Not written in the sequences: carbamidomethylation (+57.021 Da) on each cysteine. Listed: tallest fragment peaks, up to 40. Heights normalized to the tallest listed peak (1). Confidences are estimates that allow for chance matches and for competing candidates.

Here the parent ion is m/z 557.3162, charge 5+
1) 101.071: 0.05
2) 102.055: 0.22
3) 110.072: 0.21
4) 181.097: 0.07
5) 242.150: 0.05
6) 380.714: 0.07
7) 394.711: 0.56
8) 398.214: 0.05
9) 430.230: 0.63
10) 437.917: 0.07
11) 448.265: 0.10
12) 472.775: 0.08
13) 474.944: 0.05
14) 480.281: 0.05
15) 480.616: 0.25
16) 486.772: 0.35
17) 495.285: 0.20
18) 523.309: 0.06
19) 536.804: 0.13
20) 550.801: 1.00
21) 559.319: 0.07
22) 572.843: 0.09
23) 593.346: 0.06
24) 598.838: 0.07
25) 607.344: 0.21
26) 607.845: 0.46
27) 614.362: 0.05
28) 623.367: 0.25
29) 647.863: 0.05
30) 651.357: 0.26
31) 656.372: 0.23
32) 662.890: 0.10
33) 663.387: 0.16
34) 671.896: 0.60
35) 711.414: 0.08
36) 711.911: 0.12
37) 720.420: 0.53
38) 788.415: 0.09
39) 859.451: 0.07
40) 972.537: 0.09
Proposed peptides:
- (carb)-AGARPGVHALQLEPPTVVETLRRGSK 25%
- anything else 75%
Measured neutral mass: 2781.545 Da
Fragment annotation: [(671.896, "y12²⁺"), (720.420, "y13²⁺"), (607.845, "b12²⁺"), (623.367, "y11²⁺"), (480.616, "y13³⁺"), (102.055, "E immonium"), (110.072, "H immonium"), (663.387, "y12-H2O²⁺ 13C"), (711.911, "y13-NH3²⁺"), (662.890, "y12-H2O²⁺"), (448.265, "y12³⁺"), (572.843, "y10²⁺"), (711.414, "y13-H2O²⁺"), (598.838, "b12-H2O²⁺"), (523.309, "y9²⁺"), (101.071, "Q immonium"), (614.362, "y11-H2O²⁺")]

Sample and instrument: The material is from Mus musculus. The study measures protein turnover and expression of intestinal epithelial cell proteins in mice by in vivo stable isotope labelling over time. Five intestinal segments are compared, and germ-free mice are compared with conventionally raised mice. Conditions of this sample: fraction: SAX fraction pH 11. The protease here was trypsin. Fragmentation by HCD.